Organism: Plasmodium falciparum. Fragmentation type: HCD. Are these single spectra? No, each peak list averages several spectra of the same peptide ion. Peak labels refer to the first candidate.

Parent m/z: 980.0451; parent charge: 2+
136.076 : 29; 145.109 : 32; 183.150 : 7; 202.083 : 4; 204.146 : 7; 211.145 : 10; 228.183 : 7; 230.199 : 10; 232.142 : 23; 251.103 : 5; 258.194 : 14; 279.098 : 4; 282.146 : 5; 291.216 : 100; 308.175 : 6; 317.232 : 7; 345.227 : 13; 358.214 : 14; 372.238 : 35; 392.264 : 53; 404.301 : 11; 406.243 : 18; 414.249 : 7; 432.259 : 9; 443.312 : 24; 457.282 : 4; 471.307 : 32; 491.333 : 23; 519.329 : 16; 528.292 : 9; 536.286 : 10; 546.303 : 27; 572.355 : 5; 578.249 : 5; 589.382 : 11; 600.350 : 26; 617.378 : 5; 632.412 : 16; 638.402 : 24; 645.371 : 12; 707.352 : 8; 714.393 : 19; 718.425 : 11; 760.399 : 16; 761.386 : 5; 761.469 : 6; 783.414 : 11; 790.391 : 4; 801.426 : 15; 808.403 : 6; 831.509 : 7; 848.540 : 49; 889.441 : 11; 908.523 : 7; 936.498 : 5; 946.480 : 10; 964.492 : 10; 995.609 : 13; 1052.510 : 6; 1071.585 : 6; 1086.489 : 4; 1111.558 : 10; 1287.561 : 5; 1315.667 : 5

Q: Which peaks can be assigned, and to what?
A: y1 at 291.216 | y2 at 392.264 | y6 at 848.540 | b2 at 372.238 | whole tag at 145.109 | b3 at 471.307 | Y immonium at 136.076 | b4 at 600.350 | y4 at 638.402 | a3 at 443.312 | y3 at 491.333 | b5 at 714.393 | b6 at 801.426 | b1 at 258.194 | int. FPL at 358.214 | y7 at 995.609 | b6-H2O at 783.414 | b8 at 1111.558 | b7-H2O at 946.480 | int. PL at 211.145 | a1 at 230.199 | b7 at 964.492 | int. PL-CO at 183.150 | y6-NH3 at 831.509 | a4 at 572.355 | a7 at 936.498 | int. SY at 251.103 | int. NS at 202.083 | int. PLFV at 457.282

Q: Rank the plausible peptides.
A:
1) [+144.1021]-LNVENSYFPLFVTK[+144.1021] (prob. 0.99)

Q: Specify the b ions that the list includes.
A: b1, b2, b3, b4, b5, b6, b7 and b8.

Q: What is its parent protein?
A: Proline--tRNA ligase (proRS, Q8I5R7), residues 309 to 322.

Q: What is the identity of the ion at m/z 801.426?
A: The peak at m/z 801.426 is assigned to b6, which represents the first 6 residues (LNVENS), charge 1+.

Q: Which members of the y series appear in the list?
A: y1, y2, y3, y4, y6 and y7.